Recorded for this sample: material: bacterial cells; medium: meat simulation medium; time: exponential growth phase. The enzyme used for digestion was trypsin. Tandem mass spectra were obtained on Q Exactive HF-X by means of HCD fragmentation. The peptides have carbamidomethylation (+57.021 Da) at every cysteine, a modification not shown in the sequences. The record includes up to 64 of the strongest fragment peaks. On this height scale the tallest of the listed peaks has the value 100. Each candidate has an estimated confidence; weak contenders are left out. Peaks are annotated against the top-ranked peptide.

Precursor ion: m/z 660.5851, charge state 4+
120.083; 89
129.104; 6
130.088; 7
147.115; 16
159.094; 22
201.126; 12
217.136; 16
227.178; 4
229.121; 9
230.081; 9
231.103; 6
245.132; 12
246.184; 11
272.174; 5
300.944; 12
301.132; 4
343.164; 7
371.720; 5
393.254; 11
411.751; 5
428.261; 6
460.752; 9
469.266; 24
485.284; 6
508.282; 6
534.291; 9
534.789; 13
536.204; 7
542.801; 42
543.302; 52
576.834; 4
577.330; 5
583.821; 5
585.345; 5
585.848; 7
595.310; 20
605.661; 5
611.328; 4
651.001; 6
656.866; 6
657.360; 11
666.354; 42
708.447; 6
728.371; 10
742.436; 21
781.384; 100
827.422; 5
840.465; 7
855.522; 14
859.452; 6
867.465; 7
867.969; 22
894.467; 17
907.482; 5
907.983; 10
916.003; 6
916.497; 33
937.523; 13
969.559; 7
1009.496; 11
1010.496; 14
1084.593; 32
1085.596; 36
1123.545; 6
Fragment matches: y1 +K = 147.115 | y6 = 728.371 | y7 +V = 827.422 | y1-18 = 129.104 | y1-17 = 130.088 | immonium F = 120.083 | immonium W = 159.094
Ranking:
1) EEWNLQGIHDFATSAIVHEDSLK (low)
Neutral mass: 2638.311 Da